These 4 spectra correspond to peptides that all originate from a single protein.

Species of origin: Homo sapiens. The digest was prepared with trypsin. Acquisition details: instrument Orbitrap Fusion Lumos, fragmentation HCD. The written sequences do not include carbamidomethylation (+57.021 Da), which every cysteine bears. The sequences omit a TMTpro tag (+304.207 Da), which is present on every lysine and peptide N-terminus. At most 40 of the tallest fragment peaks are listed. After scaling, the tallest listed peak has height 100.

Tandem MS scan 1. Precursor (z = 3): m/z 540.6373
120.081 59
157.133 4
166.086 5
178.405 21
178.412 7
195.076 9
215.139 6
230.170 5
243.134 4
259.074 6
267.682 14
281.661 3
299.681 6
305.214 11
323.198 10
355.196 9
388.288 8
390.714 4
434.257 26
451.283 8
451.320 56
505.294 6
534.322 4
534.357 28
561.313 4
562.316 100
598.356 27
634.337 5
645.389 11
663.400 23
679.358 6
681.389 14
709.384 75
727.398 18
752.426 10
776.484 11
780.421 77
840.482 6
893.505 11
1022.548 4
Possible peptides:
* EQFALEM(ox)K [very strong]
Fragment annotation:
imm(F) 120.081
int(LE-CO) 215.139
int(LE) 243.134
y2-CH4SO++ 267.682
y2++ 299.681
cleaved tag 305.214
y3-H2O++ 355.196
b1 434.257
y1 451.320
a2 534.322
y2-CH4SO 534.357
b2 562.316
y2 598.356
y3-CH4SO 663.400
a3 681.389
b3 709.384
y3 727.398
a4 752.426
y4-CH4SO 776.484
b4 780.421
y4 840.482
b5 893.505
b6 1022.548

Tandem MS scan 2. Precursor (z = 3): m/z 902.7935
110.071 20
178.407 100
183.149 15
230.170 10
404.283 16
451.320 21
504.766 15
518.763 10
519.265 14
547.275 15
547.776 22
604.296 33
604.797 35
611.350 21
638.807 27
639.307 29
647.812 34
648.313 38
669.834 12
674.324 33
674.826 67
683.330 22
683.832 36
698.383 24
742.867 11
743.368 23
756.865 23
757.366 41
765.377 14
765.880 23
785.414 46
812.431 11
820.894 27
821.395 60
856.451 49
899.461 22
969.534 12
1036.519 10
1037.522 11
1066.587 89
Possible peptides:
* VTFCSHGNSAFQPIASSCK [very strong]
Fragment annotation:
imm(H) 110.071
b1 404.283
y1 451.320
b6++ 518.763
b7++ 547.275
b8++ 604.296
b8++ isotope 604.797
y2 611.350
b9-H2O++ 638.807
b9-H2O++ isotope 639.307
b9++ 647.812
b9++ isotope 648.313
b10-H2O++ 674.324
b10++ 683.330
b10++ isotope 683.832
y3 698.383
b11++ 756.865
b11++ isotope 757.366
y4 785.414
b4 812.431
b12++ 820.894
y5 856.451
b5 899.461
y6 969.534
b6 1036.519
b6 isotope 1037.522
y7 1066.587

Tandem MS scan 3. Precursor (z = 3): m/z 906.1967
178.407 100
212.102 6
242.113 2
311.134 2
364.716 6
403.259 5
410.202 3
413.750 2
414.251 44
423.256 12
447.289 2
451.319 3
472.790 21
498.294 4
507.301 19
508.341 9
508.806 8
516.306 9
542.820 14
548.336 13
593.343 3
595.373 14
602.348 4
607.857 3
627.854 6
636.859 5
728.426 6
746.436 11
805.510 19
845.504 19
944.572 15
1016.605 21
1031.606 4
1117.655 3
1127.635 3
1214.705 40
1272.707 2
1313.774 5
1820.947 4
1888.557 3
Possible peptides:
* AATPTVVSATSLVPTPNPISGK [very strong]
Fragment annotation:
int(PN) 212.102
y5++ 403.259
int(PTPN) 410.202
b2 447.289
y1 451.319
y2 508.341
y7++ 508.806
b3 548.336
y3 595.373
y9++ 607.857
b5-H2O 728.426
b5 746.436
y5 805.510
b6 845.504
b7 944.572
y7 1016.605
b8 1031.606
y8 1117.655
y9 1214.705
b11-H2O 1272.707
y10 1313.774

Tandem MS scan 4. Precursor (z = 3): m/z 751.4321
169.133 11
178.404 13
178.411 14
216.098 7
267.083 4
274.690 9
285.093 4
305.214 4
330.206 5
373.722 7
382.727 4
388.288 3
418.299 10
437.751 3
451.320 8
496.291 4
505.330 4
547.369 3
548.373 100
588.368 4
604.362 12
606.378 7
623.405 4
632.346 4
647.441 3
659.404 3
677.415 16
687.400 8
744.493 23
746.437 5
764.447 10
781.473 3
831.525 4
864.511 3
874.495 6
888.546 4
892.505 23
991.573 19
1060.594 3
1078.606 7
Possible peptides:
* ISTASQVSQGTGSPVPK [very strong]
Fragment annotation:
int(SQ) 216.098
y2++ 274.690
cleaved tag 305.214
b1 418.299
y1 451.320
b2 505.330
y2 548.373
b3-H2O 588.368
b3 606.378
y3 647.441
b4-H2O 659.404
b4 677.415
y4 744.493
b5-H2O 746.437
b5 764.447
y5 831.525
a6 864.511
y6 888.546
b6 892.505
b7 991.573
b8-H2O 1060.594
b8 1078.606

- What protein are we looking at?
  YEATS domain-containing protein 2 (YEATS2, Q9ULM3).

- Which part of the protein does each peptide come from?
  EQFALEMK (48-55), VTFCSHGNSAFQPIASSCK (417-435), ISTASQVSQGTGSPVPK (524-540), AATPTVVSATSLVPTPNPISGK (1007-1028).

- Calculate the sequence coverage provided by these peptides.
  66 of 1422 residues (5%).